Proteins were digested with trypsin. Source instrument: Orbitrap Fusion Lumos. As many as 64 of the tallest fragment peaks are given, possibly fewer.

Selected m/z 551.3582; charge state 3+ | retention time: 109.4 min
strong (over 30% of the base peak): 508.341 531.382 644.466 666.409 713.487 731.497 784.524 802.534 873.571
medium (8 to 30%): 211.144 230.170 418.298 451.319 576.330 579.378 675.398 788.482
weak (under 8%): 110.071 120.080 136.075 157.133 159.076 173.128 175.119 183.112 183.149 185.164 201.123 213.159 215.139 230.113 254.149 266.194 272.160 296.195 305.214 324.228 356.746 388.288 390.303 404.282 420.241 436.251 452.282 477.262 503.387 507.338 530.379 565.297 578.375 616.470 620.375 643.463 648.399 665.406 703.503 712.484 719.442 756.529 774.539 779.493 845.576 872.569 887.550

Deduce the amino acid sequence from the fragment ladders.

The precursor at m/z 551.3582, charge 3+, has a neutral mass of 1651.053 Da.

Stepping through the y ions from the C-terminus, beginning from water plus a proton (19.018):
y1 451.319: +432.301 = K(+304.21)
y2 508.341: +57.022 = G
y3 579.378: +71.037 = A
y4 666.409: +87.031 = S
y5 779.493: +113.084 = L/I
Taking the last y ion from MH+ leaves 872.57 = a gap of unknown composition

The b ladder begins at 1.007 (a proton) and is read from the N-terminus:
b1 418.298: +417.291 = L/I with the terminal +304.21
b2 531.382: +113.084 = L/I
b3 644.466: +113.084 = L/I
b4 731.497: +87.031 = S
b5 802.534: +71.037 = A
b6 873.571: +71.037 = A

The peptide assignment is (tmtpro)-LLLSAALSAGK(tmtpro), for which the calculated mass is 1651.053 Da. The ladders do not distinguish L from I.

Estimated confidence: 99%
Identified fragments: 159.076 [int(SA)], 173.128 [int(LS-CO)], 183.112 [int(LS-H2O)], 201.123 [int(LS)], 230.113 [int(SAA)], 254.149 [int(LSA-H2O)], 272.160 [int(LSA)], 305.214 [intact tag], 390.303 [a1], 418.298 [b1], 451.319 [y1], 452.282 [y7-H2O++], 503.387 [a2], 508.341 [y2], 531.382 [b2], 579.378 [y3], 616.470 [a3], 644.466 [b3], 648.399 [y4-H2O], 666.409 [y4], 703.503 [a4], 713.487 [b4-H2O], 731.497 [b4], 774.539 [a5], 779.493 [y5], 784.524 [b5-H2O], 802.534 [b5], 845.576 [a6], 873.571 [b6]